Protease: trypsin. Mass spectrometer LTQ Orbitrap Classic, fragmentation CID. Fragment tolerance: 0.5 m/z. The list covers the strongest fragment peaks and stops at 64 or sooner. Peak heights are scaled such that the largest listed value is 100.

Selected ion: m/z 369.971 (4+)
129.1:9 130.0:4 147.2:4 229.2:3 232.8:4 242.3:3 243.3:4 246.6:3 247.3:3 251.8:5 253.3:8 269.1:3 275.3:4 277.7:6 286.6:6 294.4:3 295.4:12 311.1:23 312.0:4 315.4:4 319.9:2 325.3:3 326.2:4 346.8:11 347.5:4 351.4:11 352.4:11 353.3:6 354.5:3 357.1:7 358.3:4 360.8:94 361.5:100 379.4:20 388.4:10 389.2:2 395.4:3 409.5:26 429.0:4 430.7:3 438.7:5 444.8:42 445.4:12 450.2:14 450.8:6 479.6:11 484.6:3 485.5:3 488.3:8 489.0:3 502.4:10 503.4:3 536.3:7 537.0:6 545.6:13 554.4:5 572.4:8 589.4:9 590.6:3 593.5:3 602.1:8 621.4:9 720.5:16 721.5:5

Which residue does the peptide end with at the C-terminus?
Lysine (K)

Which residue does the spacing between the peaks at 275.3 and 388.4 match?
Gap 113.1: leucine or isoleucine (L/I), residue mass 113.1.

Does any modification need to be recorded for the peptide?
No modification to report.

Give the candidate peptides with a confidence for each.
HRVVEVPASNLKK
Probability: 99%

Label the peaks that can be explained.
147.2 [y1], 275.3 [y2], 388.4 [y3], 502.4 [y4], 589.4 [y5], 295.4 [y5²⁺], 379.4 [y7²⁺], 621.4 [b5], 720.5 [b6], 360.8 [b6²⁺], 409.5 [b7²⁺], 444.8 [b8²⁺], 488.3 [b9²⁺], 545.6 [b10²⁺], 602.1 [b11²⁺], 572.4 [y5-NH3], 389.2 [y3 M+1], 503.4 [y4 M+1], 590.6 [y5 M+1], 721.5 [b6 M+1]

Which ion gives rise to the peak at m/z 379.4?
You are looking at y7²⁺ at m/z 379.4, which corresponds to the last 7 residues (PASNLKK), charge 2+.